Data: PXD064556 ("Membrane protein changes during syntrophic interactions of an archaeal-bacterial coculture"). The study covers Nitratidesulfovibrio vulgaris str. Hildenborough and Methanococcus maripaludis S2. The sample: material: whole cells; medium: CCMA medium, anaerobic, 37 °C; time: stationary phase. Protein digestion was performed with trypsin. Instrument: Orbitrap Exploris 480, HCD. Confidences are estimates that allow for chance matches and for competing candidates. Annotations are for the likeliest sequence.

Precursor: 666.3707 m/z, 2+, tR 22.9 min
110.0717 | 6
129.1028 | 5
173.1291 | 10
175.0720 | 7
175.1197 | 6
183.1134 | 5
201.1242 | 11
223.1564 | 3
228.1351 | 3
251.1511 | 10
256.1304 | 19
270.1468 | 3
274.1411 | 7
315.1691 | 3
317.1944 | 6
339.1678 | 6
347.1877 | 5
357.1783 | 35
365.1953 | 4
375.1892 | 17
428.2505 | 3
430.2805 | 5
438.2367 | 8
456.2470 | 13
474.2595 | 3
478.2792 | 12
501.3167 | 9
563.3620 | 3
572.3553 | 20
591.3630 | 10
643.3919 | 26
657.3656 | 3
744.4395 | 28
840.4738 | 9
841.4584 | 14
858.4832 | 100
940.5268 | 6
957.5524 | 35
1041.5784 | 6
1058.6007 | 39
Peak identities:
175.12 → y1
317.19 → y3
430.28 → y4
501.32 → y5
572.36 → y6
643.39 → y7
744.44 → y8
858.48 → y9
957.55 → y10
1058.60 → y11
175.07 → b2
274.14 → b3
375.19 → b4
474.26 → b5
840.47 → y9-H2O
841.46 → y9-NH3
940.53 → y10-NH3
1041.58 → y11-NH3
256.13 → b3-H2O
357.18 → b4-H2O
456.25 → b5-H2O
657.37 → prec-H2O^2
173.13 → internal VT-CO
183.11 → internal VT-H2O
201.12 → internal VT
315.17 → internal TVN
Putative peptide: SSVTVNTAAALAAR (confidence 99%)
Formula: C55H98N18O20
Calculated mass: 1330.7205 Da
Precursor error: +4.8 ppm
Matched intensity: 84%
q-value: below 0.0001
Taxon: Nitratidesulfovibrio vulgaris
Neutral mass: 1330.727 Da
Residues whose order the peaks leave open: none